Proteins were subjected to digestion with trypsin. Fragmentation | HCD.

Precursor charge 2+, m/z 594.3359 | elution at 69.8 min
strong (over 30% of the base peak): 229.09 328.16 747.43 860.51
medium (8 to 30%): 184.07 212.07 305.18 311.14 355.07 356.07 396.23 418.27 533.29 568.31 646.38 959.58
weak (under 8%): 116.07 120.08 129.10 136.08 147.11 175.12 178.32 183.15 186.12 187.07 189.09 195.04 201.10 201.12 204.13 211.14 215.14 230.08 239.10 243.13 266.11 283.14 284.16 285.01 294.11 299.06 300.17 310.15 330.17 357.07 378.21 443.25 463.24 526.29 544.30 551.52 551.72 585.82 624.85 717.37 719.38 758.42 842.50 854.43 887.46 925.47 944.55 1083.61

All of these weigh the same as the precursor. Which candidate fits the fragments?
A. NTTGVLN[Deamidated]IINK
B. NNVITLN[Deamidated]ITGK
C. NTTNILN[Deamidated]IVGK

Answer: B
b and y ion matches: 1 for A, 11 for B and 2 for C.

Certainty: 99%
Annotation:
129.10 → y1-H2O
147.11 → y1
186.12 → y2-H2O
201.10 → a2
204.13 → y2
212.07 → b2-NH3
215.14 → internal-IT
229.09 → b2
300.17 → a3
305.18 → y3
310.15 → b3-H2O
311.14 → b3-NH3
328.16 → b3
330.17 → internal-TLN[Deamidated]
418.27 → y4
443.25 → internal-ITLN[Deamidated]
533.29 → y5
585.82 → p-NH3++
646.38 → y6
747.43 → y7
842.50 → y8-H2O
860.51 → y8
959.58 → y9